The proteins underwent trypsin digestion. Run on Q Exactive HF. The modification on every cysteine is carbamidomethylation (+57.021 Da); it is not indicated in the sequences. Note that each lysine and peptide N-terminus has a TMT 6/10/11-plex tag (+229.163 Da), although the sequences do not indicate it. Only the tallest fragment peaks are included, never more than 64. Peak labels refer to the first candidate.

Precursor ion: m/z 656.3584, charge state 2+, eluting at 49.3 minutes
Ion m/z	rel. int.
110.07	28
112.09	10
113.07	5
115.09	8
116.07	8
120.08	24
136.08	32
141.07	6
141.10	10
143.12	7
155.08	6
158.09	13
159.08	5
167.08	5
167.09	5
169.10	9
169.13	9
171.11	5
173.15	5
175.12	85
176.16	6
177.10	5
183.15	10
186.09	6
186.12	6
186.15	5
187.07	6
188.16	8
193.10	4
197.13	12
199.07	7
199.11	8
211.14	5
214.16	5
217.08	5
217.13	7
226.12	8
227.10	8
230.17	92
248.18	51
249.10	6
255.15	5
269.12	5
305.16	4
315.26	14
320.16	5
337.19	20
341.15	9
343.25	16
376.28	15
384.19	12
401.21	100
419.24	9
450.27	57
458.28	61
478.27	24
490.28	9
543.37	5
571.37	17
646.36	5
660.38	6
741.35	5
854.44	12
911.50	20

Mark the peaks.
  175.12 y1
  401.21 y3
  741.35 y7
  854.44 y8
  343.25 b1
  458.28 b2
  571.37 b3
  911.50 b7
  158.09 y1-17
  384.19 y3-17
  315.26 a1
  543.37 a3
  226.12 internal PGA
  341.15 internal PGAD
  112.09 Imm-R-17
  230.17 tag ion

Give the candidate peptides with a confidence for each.
IDLPGADPER - firm, 99%

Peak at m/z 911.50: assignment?
The peak at m/z 911.50 is b7: the first 7 residues (IDLPGAD), charge 1+.

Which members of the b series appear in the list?
b1, b2, b3 and b7.

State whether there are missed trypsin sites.
The peptide contains none.

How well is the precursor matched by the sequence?
Against the calculated m/z of 656.3589, the error is -0.8 ppm.